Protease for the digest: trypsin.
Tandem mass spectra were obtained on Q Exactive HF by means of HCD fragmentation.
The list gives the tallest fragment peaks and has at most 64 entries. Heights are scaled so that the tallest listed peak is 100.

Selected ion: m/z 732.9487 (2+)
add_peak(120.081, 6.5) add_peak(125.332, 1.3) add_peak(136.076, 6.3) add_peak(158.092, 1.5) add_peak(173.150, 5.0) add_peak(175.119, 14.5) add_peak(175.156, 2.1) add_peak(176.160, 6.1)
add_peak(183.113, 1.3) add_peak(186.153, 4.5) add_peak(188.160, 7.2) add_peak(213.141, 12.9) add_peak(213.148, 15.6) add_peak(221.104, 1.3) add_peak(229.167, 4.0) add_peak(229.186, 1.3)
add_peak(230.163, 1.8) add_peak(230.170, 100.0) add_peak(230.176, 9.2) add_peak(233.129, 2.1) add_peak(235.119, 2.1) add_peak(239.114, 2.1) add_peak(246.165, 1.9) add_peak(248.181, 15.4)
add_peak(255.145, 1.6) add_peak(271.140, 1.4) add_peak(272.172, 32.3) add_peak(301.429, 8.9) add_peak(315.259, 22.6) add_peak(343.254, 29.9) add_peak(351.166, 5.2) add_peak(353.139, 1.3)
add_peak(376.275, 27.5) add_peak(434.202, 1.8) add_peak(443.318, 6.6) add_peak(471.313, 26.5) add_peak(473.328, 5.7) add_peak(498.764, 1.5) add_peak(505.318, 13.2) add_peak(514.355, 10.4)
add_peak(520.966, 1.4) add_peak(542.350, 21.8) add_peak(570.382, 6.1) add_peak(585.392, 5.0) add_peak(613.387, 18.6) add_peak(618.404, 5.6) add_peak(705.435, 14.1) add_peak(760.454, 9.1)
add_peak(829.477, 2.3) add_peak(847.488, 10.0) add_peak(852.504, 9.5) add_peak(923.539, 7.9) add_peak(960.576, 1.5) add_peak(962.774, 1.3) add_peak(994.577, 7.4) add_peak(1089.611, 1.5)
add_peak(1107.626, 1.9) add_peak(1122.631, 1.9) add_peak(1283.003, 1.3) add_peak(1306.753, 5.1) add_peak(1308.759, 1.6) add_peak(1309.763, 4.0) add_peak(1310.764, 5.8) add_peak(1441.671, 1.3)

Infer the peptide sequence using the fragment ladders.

Precursor m/z 732.9487 at 2+ works out to 1463.883 Da neutral mass.

Here is the y series, read from the C-terminus and starting from water plus a proton (19.018):
y1 376.275: +357.257 = K(+229.16)
y2 505.318: +129.043 = E
y3 618.404: +113.086 = L/I
y4 705.435: +87.031 = S
y5 852.504: +147.069 = F
y6 923.539: +71.035 = A
y7 994.577: +71.038 = A
y8 1122.631: +128.054 = Q
Gap between the last y ion and the whole peptide (MH+): 342.26 = L/I with the terminal +229.16

From the N-terminus, the b series, with one proton (1.007) as its origin:
b1 343.254: +342.247 = L/I with the terminal +229.16
b2 471.313: +128.059 = Q
b3 542.350: +71.037 = A
b4 613.387: +71.037 = A
b5 760.454: +147.067 = F
b6 847.488: +87.034 = S
b7 960.576: +113.088 = L/I
b8 1089.611: +129.035 = E
Step from the last b ion to MH+ less water: 357.27 = K(+229.16)

Answer: the peptide is [TMT6plex]-LQAAFSLEK[TMT6plex], with calculated mass 1463.875 Da. The mass differences alone cannot distinguish L from I.

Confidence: confident, 99%
Fragment ions: 230.170 intact tag, 343.254 b1, 376.275 y1, 471.313 b2, 315.259 a1, 542.350 b3, 613.387 b4, 705.435 y4, 505.318 y2, 514.355 a3, 847.488 b6, 852.504 y5, 760.454 b5, 923.539 y6, 994.577 y7, 443.318 a2, 120.081 F immonium, 618.404 y3, 585.392 a4, 829.477 b6-H2O, 1122.631 y8, 960.576 b7, 1089.611 b8, 271.140 int QAA